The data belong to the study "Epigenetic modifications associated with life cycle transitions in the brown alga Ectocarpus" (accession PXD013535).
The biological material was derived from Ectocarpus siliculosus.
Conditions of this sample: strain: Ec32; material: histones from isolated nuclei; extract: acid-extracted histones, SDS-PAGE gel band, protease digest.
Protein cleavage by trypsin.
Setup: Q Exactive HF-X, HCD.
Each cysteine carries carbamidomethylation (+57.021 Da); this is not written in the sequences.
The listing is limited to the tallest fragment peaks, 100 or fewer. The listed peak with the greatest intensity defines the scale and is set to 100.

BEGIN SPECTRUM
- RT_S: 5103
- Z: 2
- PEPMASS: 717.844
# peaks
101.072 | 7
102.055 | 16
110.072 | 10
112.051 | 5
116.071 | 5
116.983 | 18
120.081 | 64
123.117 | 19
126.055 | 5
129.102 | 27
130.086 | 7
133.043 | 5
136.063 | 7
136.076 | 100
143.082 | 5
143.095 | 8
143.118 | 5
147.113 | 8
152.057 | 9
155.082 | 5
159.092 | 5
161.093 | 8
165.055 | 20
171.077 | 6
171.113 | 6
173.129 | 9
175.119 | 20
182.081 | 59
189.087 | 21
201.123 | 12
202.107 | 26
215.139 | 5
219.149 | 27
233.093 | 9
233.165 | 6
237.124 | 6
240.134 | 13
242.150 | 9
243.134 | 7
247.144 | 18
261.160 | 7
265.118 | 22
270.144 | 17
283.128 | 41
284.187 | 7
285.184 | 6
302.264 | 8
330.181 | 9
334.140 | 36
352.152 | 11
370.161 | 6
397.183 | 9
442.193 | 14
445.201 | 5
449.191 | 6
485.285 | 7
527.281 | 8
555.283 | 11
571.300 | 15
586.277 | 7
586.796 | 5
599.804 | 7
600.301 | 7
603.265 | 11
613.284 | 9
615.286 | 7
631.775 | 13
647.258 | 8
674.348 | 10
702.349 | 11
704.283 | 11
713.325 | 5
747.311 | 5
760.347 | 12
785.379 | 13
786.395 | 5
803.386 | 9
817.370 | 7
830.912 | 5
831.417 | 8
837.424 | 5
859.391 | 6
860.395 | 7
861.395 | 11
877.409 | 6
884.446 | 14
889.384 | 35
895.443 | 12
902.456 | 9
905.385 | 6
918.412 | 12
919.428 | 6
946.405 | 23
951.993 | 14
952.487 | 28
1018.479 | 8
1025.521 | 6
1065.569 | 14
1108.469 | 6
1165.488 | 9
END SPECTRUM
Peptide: (pyro)-QKSDLFTVYSTY
Posterior probability: 99%
Mods: cyclisation to pyroglutamate on the N-terminus | Molecular formula: C67H95N13O22 | Matched intensity: 33% | Bond coverage: 9 of 11 | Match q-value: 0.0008 | Protein match: Uncharacterized protein (Esi_0283_0013, D8LK88) | Position in protein: 891-902 | Species: Ectocarpus siliculosus | Precursor neutral mass: 1433.673 Da | Residues whose order the peaks leave open: Q1-K2, S3-D4
Fragment assignments: y1 at 182.081 | y2 at 283.128 | y3 at 370.161 | b2 at 240.134 | b4 at 442.193 | b5 at 555.283 | b6 at 702.349 | b7 at 803.386 | b8 at 902.456 | y2-H2O at 265.118 | y3-H2O at 352.152 | b7-H2O at 785.379 | b8-H2O at 884.446 | a5 at 527.281 | a6 at 674.348 | Imm-Q at 101.072 | Imm-F at 120.081 | Imm-Y at 136.076